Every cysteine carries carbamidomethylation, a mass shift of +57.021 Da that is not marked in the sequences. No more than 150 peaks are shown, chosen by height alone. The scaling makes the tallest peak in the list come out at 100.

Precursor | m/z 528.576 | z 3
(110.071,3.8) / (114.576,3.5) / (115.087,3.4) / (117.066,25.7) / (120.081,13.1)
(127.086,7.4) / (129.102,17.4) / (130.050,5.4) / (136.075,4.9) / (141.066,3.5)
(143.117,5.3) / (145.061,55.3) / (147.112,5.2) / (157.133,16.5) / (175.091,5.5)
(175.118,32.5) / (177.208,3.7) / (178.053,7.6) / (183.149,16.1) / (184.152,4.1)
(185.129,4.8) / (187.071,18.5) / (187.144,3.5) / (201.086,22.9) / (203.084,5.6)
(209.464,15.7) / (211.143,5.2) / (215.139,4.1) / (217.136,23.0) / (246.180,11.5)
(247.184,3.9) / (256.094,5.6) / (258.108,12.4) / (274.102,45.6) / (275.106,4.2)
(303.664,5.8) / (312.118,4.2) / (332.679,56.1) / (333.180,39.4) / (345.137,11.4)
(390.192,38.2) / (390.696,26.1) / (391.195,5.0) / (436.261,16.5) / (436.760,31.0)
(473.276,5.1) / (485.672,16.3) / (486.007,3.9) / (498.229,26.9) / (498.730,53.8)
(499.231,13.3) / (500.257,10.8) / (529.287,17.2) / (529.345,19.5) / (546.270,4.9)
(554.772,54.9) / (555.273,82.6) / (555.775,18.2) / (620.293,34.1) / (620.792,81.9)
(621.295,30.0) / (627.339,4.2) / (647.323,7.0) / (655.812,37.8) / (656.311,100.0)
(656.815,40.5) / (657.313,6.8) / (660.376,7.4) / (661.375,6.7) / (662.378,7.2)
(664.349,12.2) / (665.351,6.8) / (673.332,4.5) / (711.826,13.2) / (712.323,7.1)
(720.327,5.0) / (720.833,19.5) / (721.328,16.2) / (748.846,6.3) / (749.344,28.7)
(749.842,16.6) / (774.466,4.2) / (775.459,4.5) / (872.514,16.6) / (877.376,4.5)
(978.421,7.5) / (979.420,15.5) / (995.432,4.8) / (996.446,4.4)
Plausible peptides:
  SGEAMITDDFGRER (99%)
Modified residues: none; Formula: C64H102N20O25S; Calculated mass: 1582.7046 Da; Explained intensity: 43%; Bond coverage: 9 of 13; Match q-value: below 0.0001; Protein match: DNA-directed RNA polymerase subunit beta' (rpoC, A0A2S8I1R0); Measured neutral mass: 1582.706 Da
Fragment assignments: y1 (175.12), y5 (664.35), y5^2 (332.68), y6^2 (390.19), y8^2 (498.23), y9^2 (554.77), y10^2 (620.29), y11^2 (655.81), y12^2 (720.33), y13^2 (748.85), b2 (145.06), b3 (274.10), b4 (345.14), y4-17 (500.26), y5-17 (647.32), y7-17 (877.38), y8-17 (978.42), y12-17^2 (711.83), b3-18 (256.09), a2 (117.07), int AM-28 (175.09), int GE (187.07), int IT-28 (187.14), int EA (201.09), int AM (203.08), int IT (215.14), int GEA (258.11), imm(F) (120.08), b3 isotope (275.11), y5^2 isotope (333.18), y6^2 isotope (390.70), y6^2 2nd isotope (391.20), y5 isotope (665.35), y12-17^2 isotope (712.32)

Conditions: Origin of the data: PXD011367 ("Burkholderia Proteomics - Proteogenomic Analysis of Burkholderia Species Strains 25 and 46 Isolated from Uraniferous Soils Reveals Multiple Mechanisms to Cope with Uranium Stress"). Sample source (organism): Burkholderia sp. H5.7(2011). Conditions of this sample: strain: SRS-46; genome: SAMN08567954; material: cells; treatment: uranyl nitrate; dose: 1000 µM uranium; time: 1 day; medium: 4 M medium with 0.04% yeast extract. Protease: trypsin. Mass spectrometer used: Q Exactive.